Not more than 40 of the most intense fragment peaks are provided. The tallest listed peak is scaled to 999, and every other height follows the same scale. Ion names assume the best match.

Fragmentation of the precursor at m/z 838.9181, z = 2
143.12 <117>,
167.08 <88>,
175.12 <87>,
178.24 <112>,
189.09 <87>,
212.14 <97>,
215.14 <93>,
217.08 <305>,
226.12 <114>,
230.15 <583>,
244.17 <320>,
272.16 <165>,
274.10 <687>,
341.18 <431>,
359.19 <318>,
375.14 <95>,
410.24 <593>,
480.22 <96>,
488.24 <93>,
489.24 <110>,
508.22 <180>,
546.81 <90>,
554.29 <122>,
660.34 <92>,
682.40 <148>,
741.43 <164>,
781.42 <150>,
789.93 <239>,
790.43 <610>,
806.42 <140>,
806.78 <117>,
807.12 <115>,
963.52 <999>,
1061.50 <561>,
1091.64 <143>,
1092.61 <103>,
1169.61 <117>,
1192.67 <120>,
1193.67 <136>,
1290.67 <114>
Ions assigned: a2 at 189.09; internal TK-H2O at 212.14; internal IT at 215.14; b2 at 217.08; internal QP at 226.12; internal TK at 230.15; y2 at 244.17; internal GIT at 272.16; b3 at 274.10; y4-H3PO4 at 410.24; b5 at 488.24; y4 at 508.22; internal PSLQQ at 554.29; precursor-H3PO4²⁺ at 789.93; y9-H3PO4 at 963.52; y9 at 1061.50; b11 at 1169.61; y11-H3PO4 at 1192.67; y11-H3PO4 13C at 1193.67
Peptide candidates:
- SEGITKPSLQQPS[Phospho]PK (99%)
Mods: phosphorylation on S13
Elemental formula: C69H118N19O27P
Precursor mass error: +2.0 ppm
Backbone bonds with an ion: 6 of 14
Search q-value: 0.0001
Protein match: Protein piccolo (Pclo, Q9QYX7)
Protein positions: 200-214
Species: Mus musculus
Neutral mass: 1675.822 Da
Order not fixed by the main ion series: S1-E2, I4-T5, P7-Q11, P12-S13, P14-K15

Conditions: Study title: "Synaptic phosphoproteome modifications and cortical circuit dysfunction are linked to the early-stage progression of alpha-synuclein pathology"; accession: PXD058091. The sample was sourced from Mus musculus. Sample details: strain: C57; material: sensorimotor cortex homogenate; treatment: alpha-synuclein preformed fibrils; time: 3 months post-injection; extract: phosphopeptide enrichment (PolyMAC). Proteolysis: trypsin. Instrument used: Orbitrap Fusion Lumos. Fragmentation used: HCD.